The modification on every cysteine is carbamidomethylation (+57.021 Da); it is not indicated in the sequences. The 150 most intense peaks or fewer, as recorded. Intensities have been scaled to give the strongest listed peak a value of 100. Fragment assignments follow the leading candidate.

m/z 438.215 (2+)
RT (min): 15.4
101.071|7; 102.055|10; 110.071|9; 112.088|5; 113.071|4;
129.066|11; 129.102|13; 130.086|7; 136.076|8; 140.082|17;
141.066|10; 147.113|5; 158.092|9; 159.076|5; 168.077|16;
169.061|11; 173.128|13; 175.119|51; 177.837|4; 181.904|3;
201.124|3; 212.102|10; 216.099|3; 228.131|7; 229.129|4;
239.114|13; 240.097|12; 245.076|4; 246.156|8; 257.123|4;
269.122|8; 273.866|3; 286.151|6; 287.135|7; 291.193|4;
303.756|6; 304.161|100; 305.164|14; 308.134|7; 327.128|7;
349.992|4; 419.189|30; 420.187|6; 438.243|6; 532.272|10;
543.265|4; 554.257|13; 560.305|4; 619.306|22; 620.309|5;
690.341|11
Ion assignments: 101.071 is a1 | 102.055 is Imm-E | 112.088 is Imm-R-NH3 | 129.066 is int(GA) | 141.066 is int(AS-H2O) | 158.092 is a2 | 159.076 is int(AS) | 168.077 is b2-H2O | 169.061 is b2-NH3 | 173.128 is int(SL-CO) | 175.119 is y1 | 201.124 is int(SL) | 216.099 is int(GAS) | 229.129 is a3 | 239.114 is b3-H2O | 240.097 is b3-NH3 | 245.076 is int(DE) | 257.123 is b3 | 286.151 is y2-H2O | 287.135 is y2-NH3 | 304.161 is y2 | 305.164 is y2 M+1 | 327.128 is b4-NH3 | 419.189 is y3 | 532.272 is y4 | 554.257 is b6-H2O | 619.306 is y5 | 620.309 is y5 M+1 | 690.341 is y6
ID: QGASLDER
How sure: near certain, 99%
Not ruled out: none found
Formula: C34H58N12O15
Calculated mass: 874.4145 Da
Intensity explained: 74%
Protein's organism: Drosophila melanogaster
Order not shown by the fragments: Q1-G2

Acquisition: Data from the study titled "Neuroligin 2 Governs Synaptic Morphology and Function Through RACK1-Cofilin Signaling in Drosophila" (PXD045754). Biological source: Drosophila melanogaster. Experimental condition: extract: affinity pull-down. Peptides were generated by digestion with trypsin. Mass spectrometer Q Exactive, fragmentation HCD.